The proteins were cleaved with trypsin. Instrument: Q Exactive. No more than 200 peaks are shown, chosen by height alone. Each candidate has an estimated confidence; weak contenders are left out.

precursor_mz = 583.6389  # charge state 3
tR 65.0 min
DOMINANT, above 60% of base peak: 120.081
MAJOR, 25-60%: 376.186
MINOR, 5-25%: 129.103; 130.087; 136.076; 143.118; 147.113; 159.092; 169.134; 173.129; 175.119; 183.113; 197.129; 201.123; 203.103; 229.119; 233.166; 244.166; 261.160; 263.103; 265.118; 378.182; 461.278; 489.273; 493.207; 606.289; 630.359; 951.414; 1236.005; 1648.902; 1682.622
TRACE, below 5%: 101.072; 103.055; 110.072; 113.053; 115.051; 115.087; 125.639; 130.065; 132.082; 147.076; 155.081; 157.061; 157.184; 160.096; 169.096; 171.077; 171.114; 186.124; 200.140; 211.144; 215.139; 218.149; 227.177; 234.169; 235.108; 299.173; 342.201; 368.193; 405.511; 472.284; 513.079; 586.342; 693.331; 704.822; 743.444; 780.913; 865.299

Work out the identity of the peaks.
115.051 GG internal | 120.081 imm F | 129.103 y1-H2O | 130.087 y1-NH3 | 147.113 y1 | 169.134 PV-CO internal | 197.129 PV internal | 200.140 y2-H2O | 201.123 a2 | 211.144 LP internal | 218.149 y2 | 227.177 IL internal | 229.119 b2 | 233.166 FI-CO internal | 234.169 FI-CO internal iso1 | 235.108 DF-CO internal | 261.160 FI internal | 263.103 DF internal | 368.193 PVGGG internal | 376.186 b3 | 378.182 y3 | 461.278 a4 | 489.273 b4 | 493.207 y4 | 606.289 y5 | 693.331 y6 | 951.414 y10

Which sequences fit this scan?
- LDFILPVGGGSSIDC(cam)AK | 99%

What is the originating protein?
Alcohol dehydrogenase iron-type/glycerol dehydrogenase GldA domain-containing protein (HMPREF9195_02382, A0AA87TDX6, Treponema medium), residues 89 to 105.

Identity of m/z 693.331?
What appears at m/z 693.331 is y6, namely the last 6 residues (SIDCAK), charge 1+.

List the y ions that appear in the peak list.
y1, y2, y3, y4, y5, y6 and y10.